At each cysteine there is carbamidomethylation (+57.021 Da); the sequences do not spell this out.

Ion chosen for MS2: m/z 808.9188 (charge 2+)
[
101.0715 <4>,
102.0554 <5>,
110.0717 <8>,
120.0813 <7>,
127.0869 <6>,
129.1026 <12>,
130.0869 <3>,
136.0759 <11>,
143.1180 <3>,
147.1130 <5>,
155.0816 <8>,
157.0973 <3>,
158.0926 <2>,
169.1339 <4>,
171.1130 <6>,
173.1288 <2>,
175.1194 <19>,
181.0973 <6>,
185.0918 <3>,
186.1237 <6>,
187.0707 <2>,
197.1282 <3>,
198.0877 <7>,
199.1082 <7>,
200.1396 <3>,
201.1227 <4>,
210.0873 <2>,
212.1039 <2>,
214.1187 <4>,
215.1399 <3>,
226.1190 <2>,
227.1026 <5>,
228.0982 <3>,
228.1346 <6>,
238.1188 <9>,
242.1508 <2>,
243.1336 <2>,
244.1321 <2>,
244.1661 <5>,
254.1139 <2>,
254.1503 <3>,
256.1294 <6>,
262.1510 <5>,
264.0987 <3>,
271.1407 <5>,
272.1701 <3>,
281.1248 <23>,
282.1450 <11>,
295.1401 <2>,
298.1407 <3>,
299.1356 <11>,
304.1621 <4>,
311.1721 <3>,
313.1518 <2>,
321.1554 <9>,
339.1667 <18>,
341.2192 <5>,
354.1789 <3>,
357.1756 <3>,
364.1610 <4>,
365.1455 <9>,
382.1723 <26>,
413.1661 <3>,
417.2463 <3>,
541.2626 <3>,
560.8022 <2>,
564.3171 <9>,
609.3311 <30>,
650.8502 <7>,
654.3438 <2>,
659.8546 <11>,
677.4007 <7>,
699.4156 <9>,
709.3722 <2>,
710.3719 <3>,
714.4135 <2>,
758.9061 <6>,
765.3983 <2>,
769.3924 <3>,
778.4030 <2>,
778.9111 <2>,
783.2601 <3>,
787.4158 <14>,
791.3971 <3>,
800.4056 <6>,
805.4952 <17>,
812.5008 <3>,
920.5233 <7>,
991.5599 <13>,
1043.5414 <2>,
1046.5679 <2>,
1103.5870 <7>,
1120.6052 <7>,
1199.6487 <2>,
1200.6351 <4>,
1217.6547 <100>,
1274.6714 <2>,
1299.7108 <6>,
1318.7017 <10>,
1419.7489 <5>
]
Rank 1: [Carbamyl]-GPTTPEADKIFLER (prob. 0.99)
PTMs: carbamylation on the N-terminus
Formula: C71H113N19O24
Theoretical neutral mass: 1615.8206 Da
Mass error: +1.5 ppm
Neutral mass: 1615.823 Da
Order not shown by the fragments: none
Peak identities:
102.0554 → immonium E
120.0813 → immonium F
158.0926 → y1-NH3
171.1130 → int. PT-CO
175.1194 → y1
181.0973 → int. PT-H2O
187.0707 → int. AD
198.0877 → b2
199.1082 → int. PT
215.1399 → int. LE-CO
227.1026 → int. PE
243.1336 → int. LE
244.1321 → int. DK
271.1407 → a3
281.1248 → b3-H2O
298.1407 → int. PEA
299.1356 → b3
304.1621 → y2
382.1723 → b4-H2O
413.1661 → int. PEAD
417.2463 → y3
541.2626 → int. PEADK
560.8022 → y9++
564.3171 → y4
609.3311 → y10++
650.8502 → y11-H2O++
654.3438 → int. PEADKI
659.8546 → y11++
677.4007 → y5
710.3719 → y12++
758.9061 → y13++
800.4056 → parent-NH3++
805.4952 → y6
920.5233 → y7
991.5599 → y8
1120.6052 → y9
1199.6487 → y10-H2O
1200.6351 → y10-NH3
1217.6547 → y10
1318.7017 → y11
1419.7489 → y12

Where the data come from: This sample is of Homo sapiens origin. These are HCD spectra.